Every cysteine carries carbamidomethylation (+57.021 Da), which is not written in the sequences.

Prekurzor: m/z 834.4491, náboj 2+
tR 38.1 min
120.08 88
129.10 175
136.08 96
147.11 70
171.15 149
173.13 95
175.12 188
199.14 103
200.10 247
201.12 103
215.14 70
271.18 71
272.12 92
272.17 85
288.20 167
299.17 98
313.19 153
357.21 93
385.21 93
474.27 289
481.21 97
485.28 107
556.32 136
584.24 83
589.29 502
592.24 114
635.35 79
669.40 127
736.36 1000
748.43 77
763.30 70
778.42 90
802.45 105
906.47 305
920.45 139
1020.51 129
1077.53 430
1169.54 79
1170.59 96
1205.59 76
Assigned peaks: 129.10: y1-18, 147.11: y1, 272.12: b3, 357.21: a4, 385.21: b4, 635.35: b6, 748.43: b7, 802.45: parent-64^2+, 920.45: y8, 1170.59: y10
Call: AAEIIHIGQAIM[Oxidation]EQK
Reliability: 90%
Other contenders: -
Elemental formula: C72H122N20O23S
Mass error: +7.4 ppm
Matched intensity: 16%
Backbone bonds with an ion: 6 of 14
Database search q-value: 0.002
Observed mass: 1666.884 Da
Order taken from the database: A1-E3, G8-Q14

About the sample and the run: Protease: trypsin. Which instrument and fragmentation? Orbitrap Exploris 480 and HCD.